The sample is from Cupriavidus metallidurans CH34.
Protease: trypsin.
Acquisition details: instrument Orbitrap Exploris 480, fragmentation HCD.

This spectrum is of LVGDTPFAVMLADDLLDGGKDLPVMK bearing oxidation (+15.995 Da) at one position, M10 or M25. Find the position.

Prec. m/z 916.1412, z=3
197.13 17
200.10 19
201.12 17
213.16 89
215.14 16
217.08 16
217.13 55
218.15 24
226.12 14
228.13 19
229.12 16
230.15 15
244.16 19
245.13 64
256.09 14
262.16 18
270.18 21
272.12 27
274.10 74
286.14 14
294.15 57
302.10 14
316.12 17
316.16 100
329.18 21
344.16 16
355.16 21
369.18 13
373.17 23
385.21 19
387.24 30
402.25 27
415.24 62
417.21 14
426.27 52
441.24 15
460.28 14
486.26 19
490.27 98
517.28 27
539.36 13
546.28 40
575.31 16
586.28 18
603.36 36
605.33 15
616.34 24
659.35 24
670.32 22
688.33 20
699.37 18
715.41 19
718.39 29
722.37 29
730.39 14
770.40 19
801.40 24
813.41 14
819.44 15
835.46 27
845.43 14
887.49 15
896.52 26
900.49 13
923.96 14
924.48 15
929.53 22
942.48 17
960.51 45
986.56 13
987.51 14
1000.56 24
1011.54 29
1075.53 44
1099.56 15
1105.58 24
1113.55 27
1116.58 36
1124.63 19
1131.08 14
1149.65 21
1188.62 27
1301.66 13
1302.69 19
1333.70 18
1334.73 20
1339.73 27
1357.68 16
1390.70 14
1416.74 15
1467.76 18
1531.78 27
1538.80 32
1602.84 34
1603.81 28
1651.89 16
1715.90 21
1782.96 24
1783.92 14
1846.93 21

The modification resides on M25; written in full, LVGDTPFAVMLADDLLDGGKDLPVM[Oxidation]K. The ions y2 at 294.15, y4 at 490.27 and y9 at 960.51 fit M25 and not M10.

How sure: almost certain
Interpreted peaks: [(213.16, "b2"), (230.15, "y2-CH4SO"), (256.09, "internal GDT-H2O"), (270.18, "b3"), (272.12, "internal VGD"), (274.10, "internal GDT"), (286.14, "internal LDG"), (294.15, "y2"), (302.10, "internal ADD"), (316.16, "internal PFA"), (344.16, "internal PVM[Oxidation]"), (373.17, "internal VGDT"), (385.21, "b4"), (415.24, "internal PFAV"), (417.21, "internal TPFA"), (426.27, "y4-CH4SO"), (486.26, "b5"), (490.27, "y4"), (546.28, "internal PFAVM"), (603.36, "y5"), (718.39, "y6"), (730.39, "b7"), (801.40, "b8"), (845.43, "y24+++"), (896.52, "y9-CH4SO"), (900.49, "b9"), (923.96, "y17++"), (960.51, "y9"), (1075.53, "y10"), (1124.63, "y11-CH4SO"), (1131.08, "y21++"), (1188.62, "y11"), (1416.74, "y13"), (1467.76, "y14-CH4SO"), (1531.78, "y14"), (1538.80, "y15-CH4SO"), (1602.84, "y15"), (1651.89, "y16-CH4SO"), (1715.90, "y16"), (1846.93, "y17")]
Looks chimeric with: LKEIYATVQAQLAEAGVEADKVEVGNVLFDLEAK (4+, m/z 915.99): y2 218.15, y4 460.28, y5 575.31, y6 722.37, y7 835.46, y10 1105.58, y12 1333.70